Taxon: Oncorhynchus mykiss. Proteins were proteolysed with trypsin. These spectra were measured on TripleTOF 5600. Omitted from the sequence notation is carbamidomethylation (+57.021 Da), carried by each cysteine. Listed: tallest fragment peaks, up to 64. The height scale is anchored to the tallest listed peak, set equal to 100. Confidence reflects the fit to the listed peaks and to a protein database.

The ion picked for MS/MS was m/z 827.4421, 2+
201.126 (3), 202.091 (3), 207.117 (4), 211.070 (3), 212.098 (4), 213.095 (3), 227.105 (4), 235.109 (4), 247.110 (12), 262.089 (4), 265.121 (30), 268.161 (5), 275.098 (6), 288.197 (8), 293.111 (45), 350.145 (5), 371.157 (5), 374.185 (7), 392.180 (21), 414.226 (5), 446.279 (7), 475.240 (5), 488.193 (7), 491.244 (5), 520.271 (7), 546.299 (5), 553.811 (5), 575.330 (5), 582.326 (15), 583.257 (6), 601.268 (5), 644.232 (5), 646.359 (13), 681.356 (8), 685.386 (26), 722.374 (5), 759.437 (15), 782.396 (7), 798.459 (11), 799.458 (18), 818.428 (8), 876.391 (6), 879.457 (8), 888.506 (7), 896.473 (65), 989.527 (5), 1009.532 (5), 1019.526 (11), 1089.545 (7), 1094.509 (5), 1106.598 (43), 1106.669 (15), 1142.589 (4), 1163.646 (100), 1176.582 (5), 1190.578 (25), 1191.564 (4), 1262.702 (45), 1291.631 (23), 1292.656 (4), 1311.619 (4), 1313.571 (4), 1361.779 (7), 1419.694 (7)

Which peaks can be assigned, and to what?
265.121: a2+, 275.098: b2-H2O+, 293.111: b2+, 392.180: b3+, 475.240: y3+, 491.244: b4+, 553.811: y9++, 582.326: y10++, 685.386: y5+, 782.396: y6-NH3+, 818.428: parent-H2O++, 879.457: y7-NH3+, 896.473: y7+, 1106.598: y9+, 1163.646: y10+, 1262.702: y11+, 1361.779: y12+

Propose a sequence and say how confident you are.
  EYVVGPLPNPIYHR (confidence 0.99)